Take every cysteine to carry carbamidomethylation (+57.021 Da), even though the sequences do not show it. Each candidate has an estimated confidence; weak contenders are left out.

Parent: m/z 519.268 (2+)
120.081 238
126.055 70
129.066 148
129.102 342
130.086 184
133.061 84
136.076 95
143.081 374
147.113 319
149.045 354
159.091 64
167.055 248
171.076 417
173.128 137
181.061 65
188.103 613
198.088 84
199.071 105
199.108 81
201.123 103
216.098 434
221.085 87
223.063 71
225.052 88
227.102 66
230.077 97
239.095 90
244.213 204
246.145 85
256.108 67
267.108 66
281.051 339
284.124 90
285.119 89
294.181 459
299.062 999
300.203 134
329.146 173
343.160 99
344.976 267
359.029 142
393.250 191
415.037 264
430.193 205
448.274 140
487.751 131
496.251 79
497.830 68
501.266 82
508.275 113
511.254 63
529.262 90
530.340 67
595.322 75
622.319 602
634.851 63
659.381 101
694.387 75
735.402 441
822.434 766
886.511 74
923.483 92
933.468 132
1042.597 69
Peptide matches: {"NTSINDVFK": 0.99}
Calculated mass: 1036.5189 Da | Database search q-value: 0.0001 | Protein: Cleavage and polyadenylation specificity factor subunit, putative (EHI_106110, C4M386) | Protein positions: 1126-1134 | Species: Entamoeba histolytica | Order not shown by the fragments: none
Annotation:
y1 +K: 147.113
y2 +F: 294.181
y3 +V: 393.250
y4 +D: 508.275
y5 +N: 622.319
y6 +I: 735.402
y7 +S: 822.434
y8 +T: 923.483
b2 +NT: 216.098
y1-H2O: 129.102
y1-NH3: 130.086
b2-H2O: 198.088
b2-NH3: 199.071
b3-H2O: 285.119
a2: 188.103
NDV internal: 329.146
IND internal: 343.160
SIND internal: 430.193
F immonium: 120.081

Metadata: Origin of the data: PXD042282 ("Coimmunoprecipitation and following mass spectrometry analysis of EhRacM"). Sample from Entamoeba histolytica HM-1:IMSS. Sample conditions: strain: HM-1:IMSS; material: trophozoites; genotype: empty vector (pEhEx-HA mock); treatment: DSP crosslinking; medium: BIS medium; extract: anti-HA co-immunoprecipitation eluate. Digestion was done with trypsin. The experiment used Orbitrap Fusion Lumos as its mass spectrometer.